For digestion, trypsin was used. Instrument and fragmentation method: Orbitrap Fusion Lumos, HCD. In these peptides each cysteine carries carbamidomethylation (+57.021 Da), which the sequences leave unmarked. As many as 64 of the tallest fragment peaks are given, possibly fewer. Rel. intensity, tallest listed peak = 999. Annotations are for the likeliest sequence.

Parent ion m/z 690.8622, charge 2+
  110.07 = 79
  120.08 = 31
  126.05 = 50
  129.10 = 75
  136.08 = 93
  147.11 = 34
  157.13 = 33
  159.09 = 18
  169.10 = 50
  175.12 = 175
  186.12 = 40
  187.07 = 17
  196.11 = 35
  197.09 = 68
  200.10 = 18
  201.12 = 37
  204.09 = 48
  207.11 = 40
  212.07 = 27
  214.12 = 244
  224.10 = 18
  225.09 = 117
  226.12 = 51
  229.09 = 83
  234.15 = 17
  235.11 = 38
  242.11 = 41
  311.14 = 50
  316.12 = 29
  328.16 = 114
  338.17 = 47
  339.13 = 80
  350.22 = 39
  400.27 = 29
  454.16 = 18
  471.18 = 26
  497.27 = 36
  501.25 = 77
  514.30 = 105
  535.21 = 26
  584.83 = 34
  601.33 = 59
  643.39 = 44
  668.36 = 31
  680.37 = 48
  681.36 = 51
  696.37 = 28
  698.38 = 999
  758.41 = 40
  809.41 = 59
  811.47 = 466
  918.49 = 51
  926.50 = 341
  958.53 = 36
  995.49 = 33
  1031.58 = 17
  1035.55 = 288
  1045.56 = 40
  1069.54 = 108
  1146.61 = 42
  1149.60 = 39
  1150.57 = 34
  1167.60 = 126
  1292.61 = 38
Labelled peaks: 136.08 is imm(Y), 175.12 is y1, 207.11 is a2, 235.11 is b2, 400.27 is y3, 643.39 is y6, 758.41 is y7, 958.53 is y9, 1045.56 is y10, 1146.61 is y11
Putative peptide: YATSSLDSGVPKR 0.90
Modified residues: none | Formula: C59H97N17O21 | Calculated monoisotopic mass: 1379.7045 Da | Error: +3.9 ppm | Matched intensity: 11% | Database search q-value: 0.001 | Neutral mass: 1379.710 Da | Order not fixed by the main ion series: Y1-A2, S5-L6, S8-V10, P11-K12